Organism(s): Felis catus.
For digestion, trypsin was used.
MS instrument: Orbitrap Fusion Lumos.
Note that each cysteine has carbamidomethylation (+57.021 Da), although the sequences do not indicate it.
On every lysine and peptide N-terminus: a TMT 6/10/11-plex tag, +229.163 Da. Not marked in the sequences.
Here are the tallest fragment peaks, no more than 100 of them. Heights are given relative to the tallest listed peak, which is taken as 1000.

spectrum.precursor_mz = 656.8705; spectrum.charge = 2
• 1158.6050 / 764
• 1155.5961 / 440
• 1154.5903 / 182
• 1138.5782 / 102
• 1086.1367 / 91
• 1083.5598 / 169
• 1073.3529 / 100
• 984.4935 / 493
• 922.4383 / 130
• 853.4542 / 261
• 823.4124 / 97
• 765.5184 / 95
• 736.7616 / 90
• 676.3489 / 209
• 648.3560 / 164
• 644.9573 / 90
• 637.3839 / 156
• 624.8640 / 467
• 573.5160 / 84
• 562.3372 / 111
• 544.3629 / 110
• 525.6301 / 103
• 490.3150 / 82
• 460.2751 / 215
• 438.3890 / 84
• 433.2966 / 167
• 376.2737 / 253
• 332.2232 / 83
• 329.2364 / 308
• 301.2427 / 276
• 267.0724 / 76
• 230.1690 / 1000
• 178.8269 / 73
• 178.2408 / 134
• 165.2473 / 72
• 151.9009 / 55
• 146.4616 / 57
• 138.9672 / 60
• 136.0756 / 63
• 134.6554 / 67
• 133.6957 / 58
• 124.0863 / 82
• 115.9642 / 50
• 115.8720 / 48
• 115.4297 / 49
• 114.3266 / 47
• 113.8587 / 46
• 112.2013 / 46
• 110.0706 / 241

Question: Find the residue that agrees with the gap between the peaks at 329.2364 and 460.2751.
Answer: The separation is 131.0387, consistent with methionine (M) at residue mass 131.0405.

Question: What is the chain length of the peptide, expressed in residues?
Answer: Residue count: 7.

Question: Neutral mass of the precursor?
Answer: The neutral mass is 1311.726 Da, from (m/z − 1.00728) × 2.

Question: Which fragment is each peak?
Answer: 230.1690 = tag ion; 301.2427 = a1; 329.2364 = b1; 376.2737 = y1; 460.2751 = b2; 490.3150 = y2; 637.3839 = y3; 648.3560 = precursor-17(2+); 676.3489 = b4; 823.4124 = b5; 853.4542 = y5; 984.4935 = y6

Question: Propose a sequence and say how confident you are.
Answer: VMSEFNK
Match confidence: 99%
Could also be: none